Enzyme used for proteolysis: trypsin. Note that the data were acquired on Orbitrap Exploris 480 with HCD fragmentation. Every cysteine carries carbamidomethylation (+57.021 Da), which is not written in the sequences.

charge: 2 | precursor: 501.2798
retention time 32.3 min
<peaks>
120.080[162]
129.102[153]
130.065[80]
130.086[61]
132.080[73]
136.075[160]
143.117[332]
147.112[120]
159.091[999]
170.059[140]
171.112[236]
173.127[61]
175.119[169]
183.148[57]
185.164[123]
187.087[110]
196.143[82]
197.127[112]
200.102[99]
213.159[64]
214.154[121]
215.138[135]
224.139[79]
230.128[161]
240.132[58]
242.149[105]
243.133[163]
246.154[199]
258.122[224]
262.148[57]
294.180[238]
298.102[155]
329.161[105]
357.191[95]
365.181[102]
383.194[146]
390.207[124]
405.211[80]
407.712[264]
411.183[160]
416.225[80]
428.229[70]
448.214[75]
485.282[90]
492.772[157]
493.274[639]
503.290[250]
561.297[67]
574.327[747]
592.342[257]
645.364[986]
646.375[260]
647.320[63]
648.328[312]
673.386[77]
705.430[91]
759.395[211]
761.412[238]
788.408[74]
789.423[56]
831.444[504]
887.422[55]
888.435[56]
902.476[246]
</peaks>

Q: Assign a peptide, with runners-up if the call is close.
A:
1) VAWAAIQSR 0.99

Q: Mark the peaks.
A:
a2 143.117
imm(W) 159.091
b2 171.112
y1 175.119
IQ-CO internal 214.154
AW-CO internal 230.128
IQ internal 242.149
AW internal 258.122
y2 262.148
AWA internal 329.161
b3 357.191
y3 390.207
y7-NH3(2+) 407.712
y7(2+) 416.225
b4 428.229
y4-H2O 485.282
y4 503.290
y5 574.327
y6 645.364
y7 831.444
y8 902.476

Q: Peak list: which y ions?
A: y1, y2, y3, y4, y5, y6, y7 and y8.